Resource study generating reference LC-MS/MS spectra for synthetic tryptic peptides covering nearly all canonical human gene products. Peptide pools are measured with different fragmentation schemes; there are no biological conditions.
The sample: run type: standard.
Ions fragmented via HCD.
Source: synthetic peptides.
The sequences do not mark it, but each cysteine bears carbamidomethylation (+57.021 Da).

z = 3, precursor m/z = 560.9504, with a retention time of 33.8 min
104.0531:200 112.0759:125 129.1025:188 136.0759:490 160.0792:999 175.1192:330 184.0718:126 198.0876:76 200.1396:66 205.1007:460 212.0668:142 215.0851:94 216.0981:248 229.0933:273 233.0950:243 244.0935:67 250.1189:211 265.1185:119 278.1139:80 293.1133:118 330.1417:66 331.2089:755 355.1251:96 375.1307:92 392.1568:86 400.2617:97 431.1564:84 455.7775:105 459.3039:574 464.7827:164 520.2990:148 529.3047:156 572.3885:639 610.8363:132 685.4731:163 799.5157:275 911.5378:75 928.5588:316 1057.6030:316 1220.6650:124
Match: MTNNYEENILKGVR
Probability: 99%
Next best: none found
Mods: none; Mass error: -0.4 ppm; Stretches of unproven order: M1-T2, G12-V13
Explained peaks:
104.0531 200 immonium M
112.0759 125 ?
129.1025 188 ?
136.0759 490 immonium Y
160.0792 999 ?
175.1192 330 y1+
184.0718 126 ?
198.0876 76 int. TN-H2O
200.1396 66 ?
205.1007 460 a2+
212.0668 142 ?
215.0851 94 b2-H2O+
216.0981 248 int. TN
229.0933 273 int. NN
233.0950 243 b2+
244.0935 67 int. EN
250.1189 211 int. NY-CO
265.1185 119 int. YE-CO
278.1139 80 int. NY
293.1133 118 int. YE
330.1417 66 int. TNN
331.2089 755 y3+
355.1251 96 ?
375.1307 92 ?
392.1568 86 int. NNY
400.2617 97 y7++
431.1564 84 ?
455.7775 105 y8-H2O++
459.3039 574 y4+
464.7827 164 y8++
520.2990 148 y9-H2O++
529.3047 156 y9++
572.3885 639 y5+
610.8363 132 y10++
685.4731 163 y6+
799.5157 275 y7+
911.5378 75 y8-NH3+
928.5588 316 y8+
1057.6030 316 y9+
1220.6650 124 y10+